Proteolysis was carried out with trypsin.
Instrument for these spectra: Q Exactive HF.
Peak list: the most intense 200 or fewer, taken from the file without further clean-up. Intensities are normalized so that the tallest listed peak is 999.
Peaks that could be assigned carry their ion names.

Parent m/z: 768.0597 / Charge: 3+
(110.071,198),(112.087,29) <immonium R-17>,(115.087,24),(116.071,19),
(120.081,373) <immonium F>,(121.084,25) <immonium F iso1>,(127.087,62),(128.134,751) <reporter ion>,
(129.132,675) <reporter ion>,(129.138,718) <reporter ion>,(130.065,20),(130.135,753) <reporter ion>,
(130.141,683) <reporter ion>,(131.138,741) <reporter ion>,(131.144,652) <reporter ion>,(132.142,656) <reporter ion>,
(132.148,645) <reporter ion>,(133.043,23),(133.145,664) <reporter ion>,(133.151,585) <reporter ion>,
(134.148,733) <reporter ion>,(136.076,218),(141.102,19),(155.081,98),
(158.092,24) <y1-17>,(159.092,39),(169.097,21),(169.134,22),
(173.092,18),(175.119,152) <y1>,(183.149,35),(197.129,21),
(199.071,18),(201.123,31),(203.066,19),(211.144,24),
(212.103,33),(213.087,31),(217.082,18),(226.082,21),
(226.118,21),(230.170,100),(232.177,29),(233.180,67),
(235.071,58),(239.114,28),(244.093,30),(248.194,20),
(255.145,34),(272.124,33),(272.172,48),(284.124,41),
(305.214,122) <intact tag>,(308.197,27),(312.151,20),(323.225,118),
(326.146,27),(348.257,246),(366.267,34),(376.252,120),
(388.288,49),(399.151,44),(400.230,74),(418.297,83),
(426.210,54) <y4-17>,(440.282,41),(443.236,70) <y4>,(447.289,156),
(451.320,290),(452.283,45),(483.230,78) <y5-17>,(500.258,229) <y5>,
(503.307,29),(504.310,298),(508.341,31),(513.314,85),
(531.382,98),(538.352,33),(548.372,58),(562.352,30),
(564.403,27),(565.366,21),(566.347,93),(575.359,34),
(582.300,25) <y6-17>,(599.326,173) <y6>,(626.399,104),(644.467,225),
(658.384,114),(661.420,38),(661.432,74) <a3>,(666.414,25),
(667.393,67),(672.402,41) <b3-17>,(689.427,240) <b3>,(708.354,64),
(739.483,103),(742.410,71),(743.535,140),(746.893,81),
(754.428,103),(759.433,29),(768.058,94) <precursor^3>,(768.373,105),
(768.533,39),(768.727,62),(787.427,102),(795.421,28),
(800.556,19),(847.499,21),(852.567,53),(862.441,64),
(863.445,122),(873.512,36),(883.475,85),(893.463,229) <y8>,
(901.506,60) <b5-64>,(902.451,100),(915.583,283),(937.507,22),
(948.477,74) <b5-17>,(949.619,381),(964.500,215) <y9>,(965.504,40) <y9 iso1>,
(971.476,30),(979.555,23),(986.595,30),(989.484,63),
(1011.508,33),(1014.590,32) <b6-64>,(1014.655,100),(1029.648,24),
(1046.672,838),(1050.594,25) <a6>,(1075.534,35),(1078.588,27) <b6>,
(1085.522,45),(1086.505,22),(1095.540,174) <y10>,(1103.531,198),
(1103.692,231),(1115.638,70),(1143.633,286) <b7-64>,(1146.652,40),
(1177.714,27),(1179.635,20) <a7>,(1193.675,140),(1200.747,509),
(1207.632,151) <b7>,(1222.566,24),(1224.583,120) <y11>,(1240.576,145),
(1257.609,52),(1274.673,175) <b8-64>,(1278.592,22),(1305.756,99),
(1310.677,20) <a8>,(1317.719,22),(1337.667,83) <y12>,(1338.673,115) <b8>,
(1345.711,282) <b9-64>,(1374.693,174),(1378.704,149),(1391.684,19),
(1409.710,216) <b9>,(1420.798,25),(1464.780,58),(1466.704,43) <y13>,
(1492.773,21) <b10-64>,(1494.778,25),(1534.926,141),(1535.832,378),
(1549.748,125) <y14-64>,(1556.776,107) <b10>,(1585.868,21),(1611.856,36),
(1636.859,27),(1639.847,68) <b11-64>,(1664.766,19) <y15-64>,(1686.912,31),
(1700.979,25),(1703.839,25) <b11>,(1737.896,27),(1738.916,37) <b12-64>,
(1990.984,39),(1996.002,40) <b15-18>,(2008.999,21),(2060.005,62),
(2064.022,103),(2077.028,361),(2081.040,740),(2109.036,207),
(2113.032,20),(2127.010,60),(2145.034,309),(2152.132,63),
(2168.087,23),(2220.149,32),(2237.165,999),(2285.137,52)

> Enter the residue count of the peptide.
It contains 17 residues.

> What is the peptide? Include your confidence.
1. (tmtpro)-RLDM(ox)ELEMAFFVGPGNR | 0.99

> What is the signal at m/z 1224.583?
Peak at m/z 1224.583, assigned y11: the last 11 residues (EMAFFVGPGNR), charge 1+.

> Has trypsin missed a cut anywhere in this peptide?
1 skipped, after R1.